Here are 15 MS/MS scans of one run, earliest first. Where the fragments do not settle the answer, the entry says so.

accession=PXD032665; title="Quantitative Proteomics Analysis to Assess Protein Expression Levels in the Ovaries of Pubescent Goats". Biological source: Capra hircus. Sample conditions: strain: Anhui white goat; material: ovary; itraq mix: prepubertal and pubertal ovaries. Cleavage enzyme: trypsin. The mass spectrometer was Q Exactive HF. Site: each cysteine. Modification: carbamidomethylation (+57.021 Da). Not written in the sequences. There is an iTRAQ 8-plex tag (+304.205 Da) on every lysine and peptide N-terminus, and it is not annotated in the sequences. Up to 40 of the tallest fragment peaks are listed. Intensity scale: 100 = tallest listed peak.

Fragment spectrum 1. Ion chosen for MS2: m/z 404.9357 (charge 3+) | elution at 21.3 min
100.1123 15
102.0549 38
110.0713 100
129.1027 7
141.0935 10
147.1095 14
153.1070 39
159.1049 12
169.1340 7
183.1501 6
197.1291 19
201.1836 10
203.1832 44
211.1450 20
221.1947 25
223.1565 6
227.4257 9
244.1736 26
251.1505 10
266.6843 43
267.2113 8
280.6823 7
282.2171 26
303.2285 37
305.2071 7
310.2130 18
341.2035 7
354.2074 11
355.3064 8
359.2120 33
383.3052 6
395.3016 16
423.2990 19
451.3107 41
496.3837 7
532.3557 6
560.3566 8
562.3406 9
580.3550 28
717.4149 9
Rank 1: not identified
Observed mass: 1211.785 Da

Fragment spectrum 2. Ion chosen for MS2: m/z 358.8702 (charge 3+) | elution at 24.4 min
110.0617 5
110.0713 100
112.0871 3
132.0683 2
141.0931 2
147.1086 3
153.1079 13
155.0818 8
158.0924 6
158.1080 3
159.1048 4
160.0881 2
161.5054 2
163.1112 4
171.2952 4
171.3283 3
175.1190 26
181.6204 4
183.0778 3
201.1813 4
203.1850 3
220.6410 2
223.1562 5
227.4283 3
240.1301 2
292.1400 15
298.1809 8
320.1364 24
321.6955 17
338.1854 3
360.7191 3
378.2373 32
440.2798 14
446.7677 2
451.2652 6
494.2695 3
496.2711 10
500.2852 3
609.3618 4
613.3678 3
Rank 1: none found
Observed mass: 1073.589 Da

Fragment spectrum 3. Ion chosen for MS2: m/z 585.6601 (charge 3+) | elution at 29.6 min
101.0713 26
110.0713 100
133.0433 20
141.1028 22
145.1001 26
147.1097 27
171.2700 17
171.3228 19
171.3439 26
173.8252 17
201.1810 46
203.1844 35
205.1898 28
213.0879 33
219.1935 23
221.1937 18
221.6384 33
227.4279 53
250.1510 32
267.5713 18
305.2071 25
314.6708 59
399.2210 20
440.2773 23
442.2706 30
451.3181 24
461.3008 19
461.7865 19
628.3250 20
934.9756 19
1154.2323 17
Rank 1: not identified
Observed mass: 1753.958 Da

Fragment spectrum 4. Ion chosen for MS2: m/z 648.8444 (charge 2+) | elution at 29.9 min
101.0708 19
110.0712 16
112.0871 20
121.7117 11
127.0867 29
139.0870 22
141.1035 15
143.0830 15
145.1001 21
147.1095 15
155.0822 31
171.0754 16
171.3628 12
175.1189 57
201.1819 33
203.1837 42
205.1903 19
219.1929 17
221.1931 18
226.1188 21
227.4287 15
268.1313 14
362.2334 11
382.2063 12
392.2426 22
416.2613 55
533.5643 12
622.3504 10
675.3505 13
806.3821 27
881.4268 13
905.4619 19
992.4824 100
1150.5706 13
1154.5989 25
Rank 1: SVMSGDQLR
Reliability: fair, 70%
Observed mass: 1295.674 Da
Matched peaks:
| m/z | ion |
|---|---|
| 175.1189 | y1 |
| 416.2613 | y3 |
| 675.3505 | y6 |
| 806.3821 | y7 |
| 905.4619 | y8 |
| 392.2426 | b1 |
| 622.3504 | b3 |
| 881.4268 | b6 |
| 992.4824 | b7-NH3 |
| 101.0708 | Q immonium |
| 112.0871 | R-NH3 immonium |

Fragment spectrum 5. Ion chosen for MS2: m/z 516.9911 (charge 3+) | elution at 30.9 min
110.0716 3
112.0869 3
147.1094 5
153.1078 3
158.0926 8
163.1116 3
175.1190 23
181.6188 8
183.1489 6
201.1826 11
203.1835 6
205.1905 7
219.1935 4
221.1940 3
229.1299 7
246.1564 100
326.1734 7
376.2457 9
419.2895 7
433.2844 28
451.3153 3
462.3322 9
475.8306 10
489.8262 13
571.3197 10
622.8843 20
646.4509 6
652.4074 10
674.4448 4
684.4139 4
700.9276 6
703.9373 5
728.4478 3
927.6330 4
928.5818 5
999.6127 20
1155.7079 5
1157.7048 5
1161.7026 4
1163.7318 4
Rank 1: ALKGLPDAR
Reliability: tentative, 60%
Observed mass: 1547.951 Da
Matched peaks:
| m/z | ion |
|---|---|
| 175.1190 | y1 |
| 246.1564 | y2 |
| 571.3197 | y5 |
| 376.2457 | b1 |
| 489.8262 | b4++ |
| 652.4074 | b7++ |
| 158.0926 | y1-NH3 |
| 229.1299 | y2-NH3 |
| 1155.7079 | y8-H2O |
| 112.0869 | R-NH3 immonium |

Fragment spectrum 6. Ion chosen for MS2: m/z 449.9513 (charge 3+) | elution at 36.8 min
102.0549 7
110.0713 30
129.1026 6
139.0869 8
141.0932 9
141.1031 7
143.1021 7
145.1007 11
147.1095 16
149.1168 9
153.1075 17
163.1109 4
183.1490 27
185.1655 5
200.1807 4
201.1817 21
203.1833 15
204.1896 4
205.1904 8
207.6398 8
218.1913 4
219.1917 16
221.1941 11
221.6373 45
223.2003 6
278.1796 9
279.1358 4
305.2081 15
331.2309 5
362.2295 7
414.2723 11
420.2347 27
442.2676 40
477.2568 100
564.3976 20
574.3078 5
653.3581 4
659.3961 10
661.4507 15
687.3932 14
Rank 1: none found
Observed mass: 1346.832 Da

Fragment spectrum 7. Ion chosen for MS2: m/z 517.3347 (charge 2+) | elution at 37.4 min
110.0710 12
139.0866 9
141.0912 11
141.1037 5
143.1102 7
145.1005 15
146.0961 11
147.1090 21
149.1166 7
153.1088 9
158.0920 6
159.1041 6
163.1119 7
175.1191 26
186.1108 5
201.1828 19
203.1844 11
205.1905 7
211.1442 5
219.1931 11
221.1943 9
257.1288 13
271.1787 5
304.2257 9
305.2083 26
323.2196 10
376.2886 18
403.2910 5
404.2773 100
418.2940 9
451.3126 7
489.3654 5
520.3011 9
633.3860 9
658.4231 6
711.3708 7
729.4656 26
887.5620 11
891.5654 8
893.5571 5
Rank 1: AGSLILR
Reliability: tentative, 60%
Not ruled out: ATVGLIR - speculative, 15%
More than one sequence is compatible with the scan.
Observed mass: 1032.655 Da
Matched peaks, taking the likeliest candidate:
| m/z | ion |
|---|---|
| 175.1191 | y1 |
| 658.4231 | y6 |
| 520.3011 | b3 |
| 633.3860 | b4 |
| 158.0920 | y1-NH3 |
| 271.1787 | y2-NH3 |

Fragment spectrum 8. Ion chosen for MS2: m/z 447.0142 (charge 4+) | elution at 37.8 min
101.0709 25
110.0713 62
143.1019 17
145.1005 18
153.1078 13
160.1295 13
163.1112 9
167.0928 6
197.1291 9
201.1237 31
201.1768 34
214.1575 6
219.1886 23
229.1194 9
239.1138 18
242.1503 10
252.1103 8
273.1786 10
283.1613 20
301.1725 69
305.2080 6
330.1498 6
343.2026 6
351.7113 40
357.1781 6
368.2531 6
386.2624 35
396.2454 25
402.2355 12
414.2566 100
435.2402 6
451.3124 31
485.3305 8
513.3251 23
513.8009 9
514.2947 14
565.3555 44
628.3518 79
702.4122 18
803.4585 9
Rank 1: unidentified
Observed mass: 1784.028 Da

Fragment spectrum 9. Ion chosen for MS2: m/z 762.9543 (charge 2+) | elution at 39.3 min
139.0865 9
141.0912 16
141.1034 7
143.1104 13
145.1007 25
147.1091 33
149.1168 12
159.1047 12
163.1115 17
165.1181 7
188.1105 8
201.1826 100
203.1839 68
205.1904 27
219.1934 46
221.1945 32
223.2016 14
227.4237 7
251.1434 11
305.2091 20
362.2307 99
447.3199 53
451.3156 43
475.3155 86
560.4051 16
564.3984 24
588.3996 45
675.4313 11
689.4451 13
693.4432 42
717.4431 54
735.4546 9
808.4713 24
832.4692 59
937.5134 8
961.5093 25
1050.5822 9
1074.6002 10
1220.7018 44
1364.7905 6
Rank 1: GILSDFHK
Reliability: good, 95%
Error: +1.3 ppm
Cleavages seen: 5 of 7
Observed mass: 1523.894 Da
Matched peaks:
| m/z | ion |
|---|---|
| 451.3156 | y1 |
| 1050.5822 | y6 |
| 362.2307 | b1 |
| 475.3155 | b2 |
| 588.3996 | b3 |
| 675.4313 | b4 |
| 447.3199 | a2 |
| 560.4051 | a3 |
| 305.2091 | whole tag |

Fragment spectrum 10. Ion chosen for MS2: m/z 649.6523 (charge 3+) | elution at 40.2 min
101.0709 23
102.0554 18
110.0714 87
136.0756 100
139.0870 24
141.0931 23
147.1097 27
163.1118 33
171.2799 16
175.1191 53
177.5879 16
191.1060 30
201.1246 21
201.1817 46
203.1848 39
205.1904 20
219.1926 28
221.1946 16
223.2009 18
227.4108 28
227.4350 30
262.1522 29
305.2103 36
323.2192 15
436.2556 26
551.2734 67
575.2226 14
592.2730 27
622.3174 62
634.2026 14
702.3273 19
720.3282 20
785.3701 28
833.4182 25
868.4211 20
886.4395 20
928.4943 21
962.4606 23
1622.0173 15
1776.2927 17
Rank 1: MDAYTVELQNSESR
Reliability: firm, 99%
Error: -0.4 ppm
Cleavages seen: 11 of 13
Observed mass: 1945.935 Da
Matched peaks:
| m/z | ion |
|---|---|
| 175.1191 | y1 |
| 262.1522 | y2 |
| 592.2730 | y5 |
| 720.3282 | y6 |
| 833.4182 | y7 |
| 962.4606 | y8 |
| 436.2556 | b1 |
| 551.2734 | b2 |
| 622.3174 | b3 |
| 785.3701 | b4 |
| 886.4395 | b5 |
| 702.3273 | y6-H2O |
| 868.4211 | b5-H2O |
| 201.1246 | internal TV |
| 101.0709 | Q immonium |
| 102.0554 | E immonium |
| 136.0756 | Y immonium |

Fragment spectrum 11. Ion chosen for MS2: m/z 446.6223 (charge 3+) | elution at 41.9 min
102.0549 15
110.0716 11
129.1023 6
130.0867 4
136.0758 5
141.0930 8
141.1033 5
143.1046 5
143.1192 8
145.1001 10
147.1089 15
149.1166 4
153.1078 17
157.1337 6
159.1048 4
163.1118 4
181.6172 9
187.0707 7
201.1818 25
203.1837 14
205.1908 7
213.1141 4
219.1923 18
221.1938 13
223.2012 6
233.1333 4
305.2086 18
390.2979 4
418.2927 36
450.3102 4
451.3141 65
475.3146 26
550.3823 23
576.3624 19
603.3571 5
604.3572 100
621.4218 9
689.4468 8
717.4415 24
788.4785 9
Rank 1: LGELAVK
Reliability: good, 90%
Error: -6.6 ppm
Cleavages seen: 6 of 6
Observed mass: 1336.845 Da
Matched peaks:
| m/z | ion |
|---|---|
| 451.3141 | y1 |
| 550.3823 | y2 |
| 621.4218 | y3 |
| 418.2927 | b1 |
| 475.3146 | b2 |
| 604.3572 | b3 |
| 717.4415 | b4 |
| 788.4785 | b5 |
| 390.2979 | a1 |
| 576.3624 | a3 |
| 689.4468 | a4 |
| 187.0707 | internal GE |
| 102.0549 | E immonium |
| 305.2086 | whole tag |

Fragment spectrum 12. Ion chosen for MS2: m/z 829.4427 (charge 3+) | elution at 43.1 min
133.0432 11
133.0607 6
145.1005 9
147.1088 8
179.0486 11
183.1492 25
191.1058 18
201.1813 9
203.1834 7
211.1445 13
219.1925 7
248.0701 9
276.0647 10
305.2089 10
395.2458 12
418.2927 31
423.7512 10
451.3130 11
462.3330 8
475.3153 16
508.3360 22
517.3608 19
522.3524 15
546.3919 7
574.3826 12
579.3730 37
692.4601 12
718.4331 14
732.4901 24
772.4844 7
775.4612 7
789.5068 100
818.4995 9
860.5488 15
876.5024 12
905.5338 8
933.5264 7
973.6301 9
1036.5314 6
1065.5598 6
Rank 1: LMVDLGM(ox)NQTWQGIQK
Reliability: tentative, 60%
Observed mass: 2485.306 Da
Matched peaks:
| m/z | ion |
|---|---|
| 451.3130 | y1 |
| 579.3730 | y2 |
| 692.4601 | y3 |
| 418.2927 | b1 |
| 876.5024 | b5 |
| 933.5264 | b6 |
| 905.5338 | a6 |
| 305.2089 | whole tag |

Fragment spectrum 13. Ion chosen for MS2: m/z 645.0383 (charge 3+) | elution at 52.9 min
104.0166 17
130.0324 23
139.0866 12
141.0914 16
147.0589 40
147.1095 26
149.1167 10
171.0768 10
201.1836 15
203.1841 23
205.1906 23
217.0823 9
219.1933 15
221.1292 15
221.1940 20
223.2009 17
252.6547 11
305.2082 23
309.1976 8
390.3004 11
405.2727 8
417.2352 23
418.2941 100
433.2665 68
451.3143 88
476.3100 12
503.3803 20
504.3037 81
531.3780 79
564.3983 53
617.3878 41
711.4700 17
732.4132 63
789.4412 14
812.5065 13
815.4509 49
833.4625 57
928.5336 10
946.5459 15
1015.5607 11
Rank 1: QALNEIESRHK
Reliability: speculative, 35%
Observed mass: 1932.093 Da
Matched peaks:
| m/z | ion |
|---|---|
| 451.3143 | y1 |
| 433.2665 | b1 |
| 504.3037 | b2 |
| 617.3878 | b3 |
| 405.2727 | a1 |
| 476.3100 | a2 |

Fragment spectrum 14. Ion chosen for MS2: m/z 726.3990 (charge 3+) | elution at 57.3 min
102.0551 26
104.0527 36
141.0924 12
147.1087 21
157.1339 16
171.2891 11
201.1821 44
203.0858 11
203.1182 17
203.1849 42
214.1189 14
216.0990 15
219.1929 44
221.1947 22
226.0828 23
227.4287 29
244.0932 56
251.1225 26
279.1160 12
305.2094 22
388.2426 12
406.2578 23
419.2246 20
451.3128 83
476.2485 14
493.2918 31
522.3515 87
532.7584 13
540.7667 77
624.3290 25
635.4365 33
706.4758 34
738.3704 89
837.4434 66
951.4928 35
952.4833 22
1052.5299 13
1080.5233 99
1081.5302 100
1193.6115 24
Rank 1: TSMNVNEIFMAIAK
Reliability: good, 95%
Error: -4.3 ppm
Cleavages seen: 12 of 13
Observed mass: 2176.175 Da
Matched peaks:
| m/z | ion |
|---|---|
| 451.3128 | y1 |
| 522.3515 | y2 |
| 635.4365 | y3 |
| 706.4758 | y4 |
| 406.2578 | b1 |
| 493.2918 | b2 |
| 624.3290 | b3 |
| 738.3704 | b4 |
| 837.4434 | b5 |
| 951.4928 | b6 |
| 1080.5233 | b7 |
| 1193.6115 | b8 |
| 1052.5299 | a7 |
| 203.0858 | internal MA |
| 214.1189 | internal NV |
| 216.0990 | internal NE-CO |
| 226.0828 | internal NE-H2O |
| 244.0932 | internal NE |
| 279.1160 | internal FM |
| 102.0551 | E immonium |
| 104.0527 | M immonium |
| 305.2094 | whole tag |
| 1081.5302 | b7 isotope |

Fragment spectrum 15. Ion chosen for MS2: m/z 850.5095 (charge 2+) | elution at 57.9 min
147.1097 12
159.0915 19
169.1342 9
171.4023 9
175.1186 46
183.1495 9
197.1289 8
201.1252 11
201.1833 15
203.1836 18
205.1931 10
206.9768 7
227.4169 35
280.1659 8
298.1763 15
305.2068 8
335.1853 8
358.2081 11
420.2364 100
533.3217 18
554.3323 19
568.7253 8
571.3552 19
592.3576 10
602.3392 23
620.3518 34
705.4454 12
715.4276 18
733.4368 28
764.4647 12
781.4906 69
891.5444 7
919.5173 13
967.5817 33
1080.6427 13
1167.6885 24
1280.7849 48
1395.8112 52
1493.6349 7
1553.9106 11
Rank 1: none found
Observed mass: 1699.004 Da